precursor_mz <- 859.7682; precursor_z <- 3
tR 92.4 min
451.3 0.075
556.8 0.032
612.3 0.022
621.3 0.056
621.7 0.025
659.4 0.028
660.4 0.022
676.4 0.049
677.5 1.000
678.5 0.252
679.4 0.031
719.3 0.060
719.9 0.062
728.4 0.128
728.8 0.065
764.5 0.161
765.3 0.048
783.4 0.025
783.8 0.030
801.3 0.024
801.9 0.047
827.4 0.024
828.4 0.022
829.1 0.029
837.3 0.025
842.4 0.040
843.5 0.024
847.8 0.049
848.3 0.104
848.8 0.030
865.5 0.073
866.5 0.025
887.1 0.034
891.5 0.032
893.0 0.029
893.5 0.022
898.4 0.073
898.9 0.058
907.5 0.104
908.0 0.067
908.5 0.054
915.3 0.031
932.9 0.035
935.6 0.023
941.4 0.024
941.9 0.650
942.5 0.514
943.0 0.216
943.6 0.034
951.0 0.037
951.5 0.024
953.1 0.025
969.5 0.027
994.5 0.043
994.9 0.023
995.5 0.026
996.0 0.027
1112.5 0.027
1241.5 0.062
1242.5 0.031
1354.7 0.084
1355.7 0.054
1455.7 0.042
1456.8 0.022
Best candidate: (tmtpro)-MFAEEEAELTQETSPEK(tmtpro), 99%
Elemental formula: C99[13C]14H179N21[15N]4O40S
Monoisotopic mass: 2576.2813 Da
Mass error: +0.6 ppm
Share of listed intensity explained: 59%
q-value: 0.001
Observed mass: 2576.283 Da
Peaks accounted for:
mz,ion
677.5,y3
941.9,b14-H2O++
678.5,y3 13C
764.5,y4
728.4,b10++
907.5,b13++
848.3,b12-H2O++ or b12-NH3++
1354.7,b9
451.3,y1
865.5,y5
1241.5,b8
621.3,b8++
1355.7,b9 13C
994.5,y6
1455.7,b10
951.0,b14++
1242.5,b8 13C
659.4,y3-H2O
1112.5,b7
866.5,y5 13C
783.4,b4
1456.8,b10 13C

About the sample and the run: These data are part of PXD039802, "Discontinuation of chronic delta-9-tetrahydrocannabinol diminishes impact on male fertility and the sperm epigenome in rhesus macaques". Source species: Macaca mulatta. The protease used was trypsin. Spectrometer: Orbitrap Fusion. Fragment masses are of low resolution, good to about 0.5 m/z.